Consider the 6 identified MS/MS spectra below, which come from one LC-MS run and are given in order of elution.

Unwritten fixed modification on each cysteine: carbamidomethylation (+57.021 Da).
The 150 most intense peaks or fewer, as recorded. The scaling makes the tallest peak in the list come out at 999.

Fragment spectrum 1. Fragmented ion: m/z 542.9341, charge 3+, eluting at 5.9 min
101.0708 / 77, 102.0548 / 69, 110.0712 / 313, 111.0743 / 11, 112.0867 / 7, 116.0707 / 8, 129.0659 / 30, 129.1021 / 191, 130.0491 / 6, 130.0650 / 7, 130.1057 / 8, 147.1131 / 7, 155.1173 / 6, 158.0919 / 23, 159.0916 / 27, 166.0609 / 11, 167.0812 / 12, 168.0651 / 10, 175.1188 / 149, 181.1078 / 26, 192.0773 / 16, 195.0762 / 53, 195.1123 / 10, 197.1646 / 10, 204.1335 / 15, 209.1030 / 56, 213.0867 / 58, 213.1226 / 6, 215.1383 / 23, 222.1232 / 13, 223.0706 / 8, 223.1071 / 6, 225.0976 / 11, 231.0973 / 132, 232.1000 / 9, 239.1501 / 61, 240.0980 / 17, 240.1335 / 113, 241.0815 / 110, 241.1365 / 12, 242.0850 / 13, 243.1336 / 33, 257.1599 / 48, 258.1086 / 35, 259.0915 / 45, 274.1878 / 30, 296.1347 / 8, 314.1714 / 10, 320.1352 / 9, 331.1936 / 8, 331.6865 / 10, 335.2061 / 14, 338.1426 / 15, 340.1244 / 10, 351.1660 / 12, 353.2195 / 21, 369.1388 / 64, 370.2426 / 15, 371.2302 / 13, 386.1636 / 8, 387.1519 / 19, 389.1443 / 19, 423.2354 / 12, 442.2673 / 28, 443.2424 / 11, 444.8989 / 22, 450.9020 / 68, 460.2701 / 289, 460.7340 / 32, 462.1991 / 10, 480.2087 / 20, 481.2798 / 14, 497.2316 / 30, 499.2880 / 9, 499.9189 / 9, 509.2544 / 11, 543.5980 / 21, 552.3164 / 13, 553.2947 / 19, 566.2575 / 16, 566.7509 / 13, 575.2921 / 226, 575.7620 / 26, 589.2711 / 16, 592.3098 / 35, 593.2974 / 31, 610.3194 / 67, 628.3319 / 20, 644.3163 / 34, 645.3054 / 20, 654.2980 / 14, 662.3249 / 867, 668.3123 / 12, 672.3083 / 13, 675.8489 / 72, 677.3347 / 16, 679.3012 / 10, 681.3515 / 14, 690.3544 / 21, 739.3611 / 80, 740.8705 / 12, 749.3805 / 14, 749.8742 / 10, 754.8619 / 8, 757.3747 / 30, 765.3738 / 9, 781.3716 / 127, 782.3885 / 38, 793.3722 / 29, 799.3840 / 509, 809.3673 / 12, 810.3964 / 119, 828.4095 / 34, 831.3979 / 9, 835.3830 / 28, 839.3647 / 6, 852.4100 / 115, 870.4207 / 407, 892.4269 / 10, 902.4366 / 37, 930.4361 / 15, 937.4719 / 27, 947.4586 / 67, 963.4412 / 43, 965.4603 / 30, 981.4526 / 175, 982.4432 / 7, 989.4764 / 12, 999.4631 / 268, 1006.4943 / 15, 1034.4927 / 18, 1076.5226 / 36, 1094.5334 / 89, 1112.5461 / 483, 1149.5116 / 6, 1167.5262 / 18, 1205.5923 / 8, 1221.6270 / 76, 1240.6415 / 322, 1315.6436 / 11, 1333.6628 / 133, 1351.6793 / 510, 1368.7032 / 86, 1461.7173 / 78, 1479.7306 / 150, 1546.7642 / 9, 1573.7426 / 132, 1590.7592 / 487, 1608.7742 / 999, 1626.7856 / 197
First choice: EEQKLEAHSDWVR, probability 99%
Precursor mass error: +0.4 ppm
Measured neutral mass: 1625.780 Da
Residues the ladder does not order: none
Ion assignments: 175.12 is y1+ +R | 274.19 is y2+ +V | 460.27 is y3+ +W | 575.29 is y4+ +D | 662.32 is y5+ +S | 799.38 is y6+ +H | 870.42 is y7+ +A | 999.46 is y8+ +E | 1112.55 is y9+ +L | 1240.64 is y10+ +K | 1368.70 is y11+ +Q | 749.38 is y12++ +E | 499.92 is y12+++ | 259.09 is b2+ +EE | 387.15 is b3+ +Q | 628.33 is b5+ +KL | 757.37 is b6+ +E | 828.41 is b7+ +A | 965.46 is b8+ +H | 1167.53 is b10+ +SD | 158.09 is y1-NH3+ | 257.16 is y2-NH3+ | 443.24 is y3-NH3+ | 222.12 is y3-NH3++ | 644.32 is y5-H2O+ | 645.31 is y5-NH3+ | 781.37 is y6-H2O+ | 852.41 is y7-H2O+ | 981.45 is y8-H2O+ | 982.44 is y8-NH3+ | 1094.53 is y9-H2O+ | 1351.68 is y11-NH3+ | 675.85 is y11-H2O++ | 1479.73 is y12-H2O+ | 241.08 is b2-H2O+ | 369.14 is b3-H2O+ | 497.23 is b4-H2O+ | 610.32 is b5-H2O+ | 739.36 is b6-H2O+ | 810.40 is b7-H2O+ | 947.46 is b8-H2O+ | 1034.49 is b9-H2O+ | 1149.51 is b10-H2O+ | 102.05 is a1+ | 231.10 is a2+ | 937.47 is a8+ | 1626.79 is p+ | 181.11 is int. AH-CO | 209.10 is int. AH | 215.14 is int. LE-CO | 225.10 is int. HS | 240.10 is int. EQ-H2O | 243.13 is int. LE | 258.11 is int. EQ | 296.13 is int. AHS | 314.17 is int. LEA | 320.14 is int. EAH-H2O | 338.14 is int. EAH | 340.12 is int. HSD | 353.22 is int. KLE-H2O | 370.24 is int. QKL | 371.23 is int. KLE | 389.14 is int. SDW | 442.27 is int. KLEA | 499.29 is int. EQKL | 101.07 is Q immonium | 110.07 is H immonium | 112.09 is R-NH3 immonium | 159.09 is W immonium | 111.07 is H immonium isotope | 232.10 is a2+ isotope | 242.09 is b2-H2O+ isotope

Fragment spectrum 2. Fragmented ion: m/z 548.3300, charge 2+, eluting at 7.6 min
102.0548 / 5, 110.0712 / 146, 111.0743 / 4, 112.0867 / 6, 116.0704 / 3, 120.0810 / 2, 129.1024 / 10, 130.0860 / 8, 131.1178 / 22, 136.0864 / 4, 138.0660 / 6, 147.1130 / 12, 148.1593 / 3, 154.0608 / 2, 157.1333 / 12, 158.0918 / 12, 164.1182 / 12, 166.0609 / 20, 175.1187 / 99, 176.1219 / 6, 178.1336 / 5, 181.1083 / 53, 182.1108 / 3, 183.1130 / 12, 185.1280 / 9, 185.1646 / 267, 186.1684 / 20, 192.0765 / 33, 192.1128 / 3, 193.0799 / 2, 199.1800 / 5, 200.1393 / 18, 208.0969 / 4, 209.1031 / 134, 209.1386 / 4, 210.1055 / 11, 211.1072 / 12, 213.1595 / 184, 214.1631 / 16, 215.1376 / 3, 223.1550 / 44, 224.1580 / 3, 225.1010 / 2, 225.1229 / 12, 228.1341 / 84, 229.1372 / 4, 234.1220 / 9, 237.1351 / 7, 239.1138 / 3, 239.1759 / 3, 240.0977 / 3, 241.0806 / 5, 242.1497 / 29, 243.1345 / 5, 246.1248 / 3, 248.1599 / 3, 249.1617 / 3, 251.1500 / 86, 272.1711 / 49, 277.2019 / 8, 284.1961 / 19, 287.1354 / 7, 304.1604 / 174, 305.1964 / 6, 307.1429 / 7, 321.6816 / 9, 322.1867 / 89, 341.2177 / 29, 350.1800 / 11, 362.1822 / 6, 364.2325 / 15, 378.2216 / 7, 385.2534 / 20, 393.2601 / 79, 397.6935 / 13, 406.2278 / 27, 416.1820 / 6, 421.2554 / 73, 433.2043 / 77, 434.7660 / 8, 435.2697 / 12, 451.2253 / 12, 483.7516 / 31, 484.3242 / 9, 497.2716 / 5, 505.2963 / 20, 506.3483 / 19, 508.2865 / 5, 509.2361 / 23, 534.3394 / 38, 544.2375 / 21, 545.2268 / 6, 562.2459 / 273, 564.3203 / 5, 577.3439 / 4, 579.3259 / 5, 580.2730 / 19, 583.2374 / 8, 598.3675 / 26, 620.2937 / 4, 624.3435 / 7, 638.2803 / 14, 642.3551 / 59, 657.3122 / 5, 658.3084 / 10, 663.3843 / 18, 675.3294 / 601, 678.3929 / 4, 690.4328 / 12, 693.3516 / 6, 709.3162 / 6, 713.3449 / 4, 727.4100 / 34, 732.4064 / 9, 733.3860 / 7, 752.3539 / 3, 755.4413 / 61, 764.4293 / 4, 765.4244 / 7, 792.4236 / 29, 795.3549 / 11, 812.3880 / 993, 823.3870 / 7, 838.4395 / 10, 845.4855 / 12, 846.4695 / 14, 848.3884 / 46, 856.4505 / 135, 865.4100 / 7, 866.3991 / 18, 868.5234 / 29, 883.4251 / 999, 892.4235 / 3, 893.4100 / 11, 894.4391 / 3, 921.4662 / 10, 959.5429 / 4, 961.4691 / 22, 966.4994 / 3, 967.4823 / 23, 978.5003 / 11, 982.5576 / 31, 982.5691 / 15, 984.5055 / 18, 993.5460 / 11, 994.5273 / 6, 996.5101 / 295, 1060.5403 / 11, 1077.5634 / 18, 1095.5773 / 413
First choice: LNIIHVTGTK, probability 90%
Precursor mass error: +0.6 ppm
Measured neutral mass: 1094.645 Da
Residues the ladder does not order: T7-G8
Ion assignments: 147.11 is y1+ +K | 248.16 is y2+ +T | 406.23 is y4+ +TG | 505.30 is y5+ +V | 642.36 is y6+ +H | 321.68 is y6++ | 755.44 is y7+ +I | 378.22 is y7++ | 868.52 is y8+ +I | 434.77 is y8++ | 982.57 is y9+ +N | 228.13 is b2+ +LN | 341.22 is b3+ +I | 690.43 is b6+ +IHV | 129.10 is y1-H2O+ | 130.09 is y1-NH3+ | 624.34 is y6-H2O+ | 211.11 is b2-NH3+ | 200.14 is a2+ | 110.07 is H immonium | 111.07 is H immonium isotope | 229.14 is b2+ isotope

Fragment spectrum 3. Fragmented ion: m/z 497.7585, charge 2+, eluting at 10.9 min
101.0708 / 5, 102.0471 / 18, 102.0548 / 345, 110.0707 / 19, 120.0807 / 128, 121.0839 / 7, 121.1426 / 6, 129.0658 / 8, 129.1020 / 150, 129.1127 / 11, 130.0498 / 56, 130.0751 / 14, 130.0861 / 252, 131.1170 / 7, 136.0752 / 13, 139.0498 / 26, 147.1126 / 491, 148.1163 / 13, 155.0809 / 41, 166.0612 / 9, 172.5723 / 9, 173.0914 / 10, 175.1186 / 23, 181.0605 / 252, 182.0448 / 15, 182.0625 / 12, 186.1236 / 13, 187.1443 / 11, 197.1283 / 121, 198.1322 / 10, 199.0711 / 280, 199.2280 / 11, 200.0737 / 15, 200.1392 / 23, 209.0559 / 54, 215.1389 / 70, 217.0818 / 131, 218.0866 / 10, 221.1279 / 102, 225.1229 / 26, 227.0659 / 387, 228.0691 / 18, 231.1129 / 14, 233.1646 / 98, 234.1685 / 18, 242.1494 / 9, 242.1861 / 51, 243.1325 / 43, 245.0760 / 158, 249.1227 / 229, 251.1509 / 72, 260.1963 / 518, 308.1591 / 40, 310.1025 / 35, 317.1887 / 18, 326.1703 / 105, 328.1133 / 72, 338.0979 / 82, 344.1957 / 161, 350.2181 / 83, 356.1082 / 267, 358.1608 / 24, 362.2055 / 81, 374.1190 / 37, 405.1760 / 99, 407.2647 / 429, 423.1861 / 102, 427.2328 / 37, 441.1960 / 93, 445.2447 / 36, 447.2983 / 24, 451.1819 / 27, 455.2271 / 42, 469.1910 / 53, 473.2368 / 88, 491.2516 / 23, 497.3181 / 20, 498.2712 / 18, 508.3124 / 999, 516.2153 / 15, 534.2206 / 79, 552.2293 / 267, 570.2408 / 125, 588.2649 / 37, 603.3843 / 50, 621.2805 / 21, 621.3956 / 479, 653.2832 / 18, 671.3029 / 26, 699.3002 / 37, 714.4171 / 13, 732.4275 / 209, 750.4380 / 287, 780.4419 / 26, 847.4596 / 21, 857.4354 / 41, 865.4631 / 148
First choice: EDELTFIK, probability 99%
Precursor mass error: +0.6 ppm
Measured neutral mass: 993.502 Da
Residues the ladder does not order: none
Ion assignments: 147.11 is y1+ +K | 260.20 is y2+ +I | 407.26 is y3+ +F | 508.31 is y4+ +T | 621.40 is y5+ +L | 750.44 is y6+ +E | 865.46 is y7+ +D | 245.08 is b2+ +ED | 374.12 is b3+ +E | 129.10 is y1-H2O+ | 130.09 is y1-NH3+ | 242.19 is y2-H2O+ | 603.38 is y5-H2O+ | 732.43 is y6-H2O+ | 847.46 is y7-H2O+ | 227.07 is b2-H2O+ | 356.11 is b3-H2O+ | 469.19 is b4-H2O+ | 570.24 is b5-H2O+ | 102.05 is a1+ | 217.08 is a2+ | 187.14 is int. LT-CO | 197.13 is int. LT-H2O | 215.14 is int. LT | 221.13 is int. TF-CO | 225.12 is int. EL-H2O | 231.11 is int. TF-H2O | 243.13 is int. EL | 249.12 is int. TF | 344.20 is int. LTF-H2O | 358.16 is int. DEL | 362.21 is int. LTF | 491.25 is int. ELTF | 120.08 is F immonium | 121.08 is F immonium isotope | 148.12 is y1+ isotope | 198.13 is int. LT-H2O isotope | 218.09 is a2+ isotope | 228.07 is b2-H2O+ isotope

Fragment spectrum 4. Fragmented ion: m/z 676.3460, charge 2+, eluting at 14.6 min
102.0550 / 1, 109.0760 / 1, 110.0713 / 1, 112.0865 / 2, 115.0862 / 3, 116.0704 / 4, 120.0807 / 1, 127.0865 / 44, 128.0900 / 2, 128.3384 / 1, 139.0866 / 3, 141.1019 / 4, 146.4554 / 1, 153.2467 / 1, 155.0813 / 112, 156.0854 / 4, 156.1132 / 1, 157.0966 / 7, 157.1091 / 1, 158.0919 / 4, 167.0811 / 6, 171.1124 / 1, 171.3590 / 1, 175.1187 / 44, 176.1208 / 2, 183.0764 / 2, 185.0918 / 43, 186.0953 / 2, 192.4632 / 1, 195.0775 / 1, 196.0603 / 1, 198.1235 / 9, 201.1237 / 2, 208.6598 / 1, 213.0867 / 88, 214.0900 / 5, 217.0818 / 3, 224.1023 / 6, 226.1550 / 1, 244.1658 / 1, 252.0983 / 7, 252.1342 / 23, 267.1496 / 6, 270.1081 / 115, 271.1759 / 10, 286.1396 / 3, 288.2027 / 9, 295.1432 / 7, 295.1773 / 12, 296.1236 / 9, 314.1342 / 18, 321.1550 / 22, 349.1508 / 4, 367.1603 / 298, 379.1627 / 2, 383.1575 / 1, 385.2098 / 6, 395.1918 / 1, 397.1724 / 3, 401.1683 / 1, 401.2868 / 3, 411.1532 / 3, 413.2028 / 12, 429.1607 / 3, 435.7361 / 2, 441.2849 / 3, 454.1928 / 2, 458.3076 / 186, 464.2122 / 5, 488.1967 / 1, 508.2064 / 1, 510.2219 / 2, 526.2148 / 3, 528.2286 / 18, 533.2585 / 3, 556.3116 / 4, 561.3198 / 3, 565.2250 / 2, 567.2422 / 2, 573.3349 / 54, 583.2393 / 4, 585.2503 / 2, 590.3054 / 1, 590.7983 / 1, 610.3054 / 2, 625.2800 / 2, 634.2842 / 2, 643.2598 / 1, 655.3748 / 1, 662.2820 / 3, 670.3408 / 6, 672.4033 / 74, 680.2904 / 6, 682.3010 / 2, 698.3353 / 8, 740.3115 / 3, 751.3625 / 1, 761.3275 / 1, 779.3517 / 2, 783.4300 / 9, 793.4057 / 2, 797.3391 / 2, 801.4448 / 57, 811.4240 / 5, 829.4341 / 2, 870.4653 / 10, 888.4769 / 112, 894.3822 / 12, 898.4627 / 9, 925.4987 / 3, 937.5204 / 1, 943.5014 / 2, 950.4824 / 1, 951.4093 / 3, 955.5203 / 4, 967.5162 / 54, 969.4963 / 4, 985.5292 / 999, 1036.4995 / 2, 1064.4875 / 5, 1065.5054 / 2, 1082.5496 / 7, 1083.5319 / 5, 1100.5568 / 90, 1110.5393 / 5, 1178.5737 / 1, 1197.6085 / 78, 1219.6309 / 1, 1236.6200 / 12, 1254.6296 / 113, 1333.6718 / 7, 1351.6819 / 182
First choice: AEYTAGSVDGILR, probability 90%
Precursor mass error: -0.4 ppm
Measured neutral mass: 1350.677 Da
Residues the ladder does not order: A1-S7
Ion assignments: 175.12 is y1+ +R | 288.20 is y2+ +L | 401.29 is y3+ +I | 458.31 is y4+ +G | 573.33 is y5+ +D | 672.40 is y6+ +V | 680.29 is b7+ | 779.35 is b8+ +V | 894.38 is b9+ +D | 951.41 is b10+ +G | 1064.49 is b11+ +I | 157.11 is y1-H2O+ | 158.09 is y1-NH3+ | 271.18 is y2-NH3+ | 441.28 is y4-NH3+ | 556.31 is y5-NH3+ | 655.37 is y6-NH3+ | 870.47 is y9-NH3+ | 435.74 is y9-NH3++ | 183.08 is b2-H2O+ | 662.28 is b7-H2O+ | 751.36 is a8+ | 1036.50 is a11+ | 1351.68 is p+ | 102.06 is E immonium | 112.09 is R-NH3 immonium | 176.12 is y1+ isotope

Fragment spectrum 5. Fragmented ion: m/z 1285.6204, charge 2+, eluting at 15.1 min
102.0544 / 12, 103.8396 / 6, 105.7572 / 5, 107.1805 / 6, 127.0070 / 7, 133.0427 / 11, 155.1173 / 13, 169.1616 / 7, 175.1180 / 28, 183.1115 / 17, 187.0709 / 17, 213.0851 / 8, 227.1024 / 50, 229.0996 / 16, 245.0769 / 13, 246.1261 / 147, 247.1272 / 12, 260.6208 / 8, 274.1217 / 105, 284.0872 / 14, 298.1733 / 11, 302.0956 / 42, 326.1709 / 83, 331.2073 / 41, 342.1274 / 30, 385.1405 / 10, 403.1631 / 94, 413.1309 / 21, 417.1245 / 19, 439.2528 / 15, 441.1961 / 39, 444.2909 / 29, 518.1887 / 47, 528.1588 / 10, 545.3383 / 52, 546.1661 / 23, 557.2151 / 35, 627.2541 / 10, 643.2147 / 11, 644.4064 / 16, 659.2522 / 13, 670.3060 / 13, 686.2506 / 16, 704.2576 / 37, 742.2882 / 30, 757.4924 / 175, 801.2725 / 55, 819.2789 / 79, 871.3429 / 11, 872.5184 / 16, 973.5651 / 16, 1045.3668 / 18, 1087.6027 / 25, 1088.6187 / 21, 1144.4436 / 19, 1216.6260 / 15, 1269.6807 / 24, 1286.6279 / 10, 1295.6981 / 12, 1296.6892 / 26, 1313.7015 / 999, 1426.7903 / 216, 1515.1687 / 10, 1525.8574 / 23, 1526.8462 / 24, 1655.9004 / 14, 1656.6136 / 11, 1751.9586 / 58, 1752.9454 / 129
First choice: CLEDGEDPEVIPENTDLVTLGVR, probability 99%
Precursor mass error: +1.7 ppm
Measured neutral mass: 2569.226 Da
Residues the ladder does not order: C1-L2, G5-E6, P8-E9, P12-E13, G21-V22
Ion assignments: 175.12 is y1+ +R | 331.21 is y3+ +GV | 444.29 is y4+ +L | 545.34 is y5+ +T | 644.41 is y6+ +V | 757.49 is y7+ +L | 872.52 is y8+ +D | 973.57 is y9+ +T | 1087.60 is y10+ +N | 1313.70 is y12+ +PE | 1426.79 is y13+ +I | 1525.86 is y14+ +V | 1751.96 is y16+ +PE | 274.12 is b2+ +CL | 403.16 is b3+ +E | 518.19 is b4+ +D | 704.26 is b6+ +GE | 819.28 is b7+ +D | 1045.37 is b9+ +PE | 1144.44 is b10+ +V | 1295.70 is y12-H2O+ | 1296.69 is y12-NH3+ | 686.25 is b6-H2O+ | 801.27 is b7-H2O+ | 133.04 is a1+ | 246.13 is a2+ | 187.07 is int. GE | 213.09 is int. DP | 227.10 is int. PE | 245.08 is int. ED | 284.09 is int. EDG-H2O | 302.10 is int. EDG | 326.17 is int. PEV | 342.13 is int. EDP | 417.12 is int. DGED | 439.25 is int. PEVI | 441.20 is int. DPEV | 557.22 is int. PENTD | 670.31 is int. PENTDL | 102.05 is E immonium | 247.13 is a2+ isotope

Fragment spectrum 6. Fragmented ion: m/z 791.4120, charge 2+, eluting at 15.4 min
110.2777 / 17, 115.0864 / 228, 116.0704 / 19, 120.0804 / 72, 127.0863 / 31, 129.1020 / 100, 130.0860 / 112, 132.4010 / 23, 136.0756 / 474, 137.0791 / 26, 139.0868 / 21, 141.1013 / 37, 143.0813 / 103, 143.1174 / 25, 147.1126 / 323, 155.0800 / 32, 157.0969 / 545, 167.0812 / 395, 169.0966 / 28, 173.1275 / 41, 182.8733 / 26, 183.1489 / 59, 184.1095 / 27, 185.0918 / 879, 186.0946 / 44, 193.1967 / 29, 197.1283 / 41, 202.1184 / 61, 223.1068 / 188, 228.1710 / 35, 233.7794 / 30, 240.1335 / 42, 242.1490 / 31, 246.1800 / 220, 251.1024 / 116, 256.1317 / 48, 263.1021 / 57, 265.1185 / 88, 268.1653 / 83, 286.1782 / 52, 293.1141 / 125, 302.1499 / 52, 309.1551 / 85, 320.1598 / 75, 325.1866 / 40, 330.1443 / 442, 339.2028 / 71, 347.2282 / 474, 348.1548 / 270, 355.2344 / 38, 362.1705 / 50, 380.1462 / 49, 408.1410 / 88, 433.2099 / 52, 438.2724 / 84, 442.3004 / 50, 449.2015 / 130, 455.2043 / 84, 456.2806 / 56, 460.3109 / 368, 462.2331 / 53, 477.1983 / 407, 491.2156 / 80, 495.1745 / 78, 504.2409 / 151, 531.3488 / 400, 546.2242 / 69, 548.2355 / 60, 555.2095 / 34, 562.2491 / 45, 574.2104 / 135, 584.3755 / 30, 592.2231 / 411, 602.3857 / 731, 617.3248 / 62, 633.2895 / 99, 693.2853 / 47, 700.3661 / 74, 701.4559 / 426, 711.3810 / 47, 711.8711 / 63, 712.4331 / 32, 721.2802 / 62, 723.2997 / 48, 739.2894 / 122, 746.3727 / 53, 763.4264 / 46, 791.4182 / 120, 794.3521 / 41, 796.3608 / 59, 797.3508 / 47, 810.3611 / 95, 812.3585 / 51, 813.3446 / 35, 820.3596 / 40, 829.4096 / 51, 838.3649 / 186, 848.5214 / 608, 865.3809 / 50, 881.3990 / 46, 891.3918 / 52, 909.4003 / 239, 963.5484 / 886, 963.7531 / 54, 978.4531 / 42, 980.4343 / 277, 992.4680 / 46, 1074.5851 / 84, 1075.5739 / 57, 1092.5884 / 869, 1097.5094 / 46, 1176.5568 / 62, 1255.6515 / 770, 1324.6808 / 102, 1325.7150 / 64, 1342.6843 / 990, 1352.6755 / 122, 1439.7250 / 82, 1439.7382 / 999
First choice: AAPSYEDFVAALTVK, probability 99%
Precursor mass error: +0.5 ppm
Measured neutral mass: 1580.809 Da
Residues the ladder does not order: none
Ion assignments: 147.11 is y1+ +K | 246.18 is y2+ +V | 347.23 is y3+ +T | 460.31 is y4+ +L | 531.35 is y5+ +A | 602.39 is y6+ +A | 701.46 is y7+ +V | 848.52 is y8+ +F | 963.55 is y9+ +D | 1092.59 is y10+ +E | 1255.65 is y11+ +Y | 1342.68 is y12+ +S | 1439.74 is y13+ +P | 143.08 is b2+ +AA | 240.13 is b3+ +P | 980.43 is b9+ | 129.10 is y1-H2O+ | 130.09 is y1-NH3+ | 228.17 is y2-H2O+ | 442.30 is y4-H2O+ | 584.38 is y6-H2O+ | 1074.59 is y10-H2O+ | 1075.57 is y10-NH3+ | 1324.68 is y12-H2O+ | 309.16 is b4-H2O+ | 115.09 is a2+ | 141.10 is int. AP-CO | 157.10 is int. PS-CO | 167.08 is int. PS-H2O | 169.10 is int. AP | 185.09 is int. PS | 223.11 is int. SY-CO | 242.15 is int. VAA | 251.10 is int. SY | 263.10 is int. DF | 265.12 is int. YE-CO | 293.11 is int. YE | 330.14 is int. PSY-H2O | 348.15 is int. PSY | 355.23 is int. VAAL | 362.17 is int. DFV | 380.15 is int. SYE | 408.14 is int. YED | 433.21 is int. DFVA | 477.20 is int. PSYE | 491.22 is int. EDFV | 495.17 is int. SYED | 555.21 is int. YEDF | 592.22 is int. PSYED | 739.29 is int. PSYEDF | 120.08 is F immonium | 136.08 is Y immonium | 137.08 is Y immonium isotope | 186.09 is int. PS isotope

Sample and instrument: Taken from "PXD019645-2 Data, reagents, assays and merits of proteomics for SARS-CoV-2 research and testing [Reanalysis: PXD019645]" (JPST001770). Enzyme: trypsin. Mass spectrometer: Orbitrap Fusion Lumos.